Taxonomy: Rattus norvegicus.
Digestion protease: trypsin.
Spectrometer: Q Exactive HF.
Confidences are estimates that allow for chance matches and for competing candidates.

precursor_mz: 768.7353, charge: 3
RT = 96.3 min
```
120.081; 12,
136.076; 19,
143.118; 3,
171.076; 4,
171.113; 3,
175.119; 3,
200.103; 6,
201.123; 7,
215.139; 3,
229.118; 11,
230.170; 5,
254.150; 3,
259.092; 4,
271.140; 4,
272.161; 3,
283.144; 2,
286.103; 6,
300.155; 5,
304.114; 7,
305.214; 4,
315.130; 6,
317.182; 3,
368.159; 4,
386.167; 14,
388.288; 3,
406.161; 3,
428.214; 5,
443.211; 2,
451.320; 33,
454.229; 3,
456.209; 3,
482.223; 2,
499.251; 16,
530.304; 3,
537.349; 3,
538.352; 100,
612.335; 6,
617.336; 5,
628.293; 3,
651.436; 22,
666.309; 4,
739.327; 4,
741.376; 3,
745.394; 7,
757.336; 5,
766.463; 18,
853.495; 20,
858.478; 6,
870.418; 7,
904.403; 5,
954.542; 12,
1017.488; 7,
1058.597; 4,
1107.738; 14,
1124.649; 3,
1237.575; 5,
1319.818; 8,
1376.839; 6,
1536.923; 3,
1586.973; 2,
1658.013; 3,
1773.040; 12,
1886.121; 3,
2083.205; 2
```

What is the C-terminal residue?
Lysine (K)

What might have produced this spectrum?
IDAQAIEEFYGLTSDISK[TMTpro] - secure, 99%

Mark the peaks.
ion	m/z
y1	451.32
y2	538.35
y3	651.44
y4	766.46
y5	853.50
y6	954.54
y8	1124.65
b2	229.12
b3	300.16
b4	428.21
b5	499.25
b6	612.34
b7	741.38
b8	870.42
b9	1017.49
b11	1237.58
b5-17	482.22
a2	201.12
a3	272.16
int. GL-28	143.12
int. GL	171.11
int. AQ	200.10
int. LT	215.14
int. EE	259.09
int. AQA	271.14
int. TSD-18	286.10
int. TSD	304.11
int. DAQ	315.13
int. FYG	368.16
int. DAQA	386.17
int. EEF	406.16
int. AIEE	443.21
F immonium	120.08
Y immonium	136.08
intact tag	305.21

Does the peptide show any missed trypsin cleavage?
It has none.

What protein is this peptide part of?
Ubiquitin carboxyl-terminal hydrolase 12 (Usp12, D0RB01), residues 339 to 356; number of other genes with the same peptide: 3.

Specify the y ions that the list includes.
y1, y2, y3, y4, y5, y6 and y8.